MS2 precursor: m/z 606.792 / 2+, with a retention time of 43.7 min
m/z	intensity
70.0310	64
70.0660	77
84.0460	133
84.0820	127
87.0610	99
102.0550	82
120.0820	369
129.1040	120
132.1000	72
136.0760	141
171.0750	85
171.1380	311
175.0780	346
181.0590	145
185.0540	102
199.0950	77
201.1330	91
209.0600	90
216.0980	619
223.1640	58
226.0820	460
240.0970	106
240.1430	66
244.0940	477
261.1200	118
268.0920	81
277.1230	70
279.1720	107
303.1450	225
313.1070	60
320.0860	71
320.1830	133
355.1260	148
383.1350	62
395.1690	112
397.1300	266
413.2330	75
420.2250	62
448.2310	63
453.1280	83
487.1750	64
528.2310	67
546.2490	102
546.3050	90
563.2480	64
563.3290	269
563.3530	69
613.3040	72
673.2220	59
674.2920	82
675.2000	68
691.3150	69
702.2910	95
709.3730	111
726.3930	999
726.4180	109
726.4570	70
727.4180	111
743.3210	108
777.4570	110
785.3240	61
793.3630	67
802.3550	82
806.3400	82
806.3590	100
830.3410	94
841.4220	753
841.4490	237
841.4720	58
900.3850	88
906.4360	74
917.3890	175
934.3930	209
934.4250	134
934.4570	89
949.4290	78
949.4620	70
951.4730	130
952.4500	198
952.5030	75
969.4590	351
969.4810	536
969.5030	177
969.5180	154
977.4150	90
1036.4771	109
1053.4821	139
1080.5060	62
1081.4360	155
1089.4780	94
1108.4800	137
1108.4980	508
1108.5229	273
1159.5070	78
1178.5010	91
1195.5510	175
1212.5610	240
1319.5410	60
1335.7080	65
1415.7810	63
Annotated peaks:
102.0550: imm E
120.0820: imm F
132.1000: y1
136.0760: imm Y
216.0980: a2
226.0820: b2-H2O
244.0940: b2
279.1720: y2
355.1260: b3-NH3
395.1690: b6-NH3²⁺
448.2310: internal YRQ
487.1750: b4
546.3050: y4-NH3
563.3290: y4
709.3730: y5-NH3
726.3930: y5
806.3400: b6
841.4220: y6
917.3890: b7-NH3
934.3930: b7
951.4730: y7-H2O
952.4500: y7-NH3
969.4810: y7
1080.5060: y8-H2O
1212.5610: p
Putative IDs:
* NEQDYRQFL (confidence 0.99)
Modifications: none | Molecular formula: C53H77N15O18 | Monoisotopic mass: 1211.5571 Da | Matched intensity: 43% | Bond coverage: 7 of 8 | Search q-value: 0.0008 | From protein: Centrosomal protein of 152 kDa (CEP152, O94986)

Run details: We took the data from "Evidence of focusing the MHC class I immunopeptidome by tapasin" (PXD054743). This one is from Homo sapiens. Recorded for this sample: strain: LCL 721.220; material: B-lymphoblast cell line; genotype: HLA-B*44:02 with tapasin; extract: MHC class I immunoaffinity purified peptides, acid eluted; fraction: 7. Note that the peptides were measured with no protease digestion. Data acquired on TripleTOF 5600.